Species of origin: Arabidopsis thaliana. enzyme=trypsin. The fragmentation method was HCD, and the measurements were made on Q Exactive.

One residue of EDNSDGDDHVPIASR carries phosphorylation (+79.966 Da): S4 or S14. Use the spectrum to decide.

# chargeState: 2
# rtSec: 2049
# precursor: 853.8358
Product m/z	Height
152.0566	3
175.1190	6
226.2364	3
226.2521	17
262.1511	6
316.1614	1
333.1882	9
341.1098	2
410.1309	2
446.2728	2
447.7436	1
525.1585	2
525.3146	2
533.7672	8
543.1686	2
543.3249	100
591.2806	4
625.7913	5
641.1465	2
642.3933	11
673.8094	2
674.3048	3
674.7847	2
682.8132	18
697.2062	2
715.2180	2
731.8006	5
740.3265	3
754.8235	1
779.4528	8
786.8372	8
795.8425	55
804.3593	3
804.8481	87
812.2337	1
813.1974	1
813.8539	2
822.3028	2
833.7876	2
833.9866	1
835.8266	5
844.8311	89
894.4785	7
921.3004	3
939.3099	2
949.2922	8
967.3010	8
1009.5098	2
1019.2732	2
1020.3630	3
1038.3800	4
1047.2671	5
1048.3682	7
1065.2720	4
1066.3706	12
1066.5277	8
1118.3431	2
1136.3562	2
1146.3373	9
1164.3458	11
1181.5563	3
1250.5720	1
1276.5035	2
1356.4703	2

Agreement with y5 at 543.3249, y6 at 642.3933 and b10 at 1164.3458 is found for S4 but not for S14. Modified at S4: EDNS[+79.9663]DGDDHVPIASR.

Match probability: 99%
Matched peaks: 175.1190 [y1 +R]; 262.1511 [y2 +S]; 333.1882 [y3 +A]; 446.2728 [y4 +I]; 543.3249 [y5 +P]; 642.3933 [y6 +V]; 779.4528 [y7 +H]; 894.4785 [y8 +D]; 447.7436 [y8^2]; 1009.5098 [y9 +D]; 1066.5277 [y10 +G]; 533.7672 [y10^2]; 1181.5563 [y11 +D]; 591.2806 [y11^2]; 674.7847 [y12^2 +S[+79.9663]]; 731.8006 [y13^2 +N]; 641.1465 [b5]; 813.1974 [b7 +GD]; 1065.2720 [b9 +DH]; 1164.3458 [b10 +V]; 316.1614 [y3-17]; 525.3146 [y5-18]; 1250.5720 [y12-98]; 625.7913 [y12-98^2]; 682.8132 [y13-98^2]; 740.3265 [y14-98^2]; 341.1098 [b3-18]; 543.1686 [b5-98]; 715.2180 [b7-98]; 967.3010 [b9-98]; 1047.2671 [b9-18]; 1066.3706 [b10-98]; 1146.3373 [b10-18]; 1276.5035 [b12-98]; 1356.4703 [b12-18]; 1136.3562 [a10]; 804.8481 [precursor-98^2]; 844.8311 [precursor-18^2]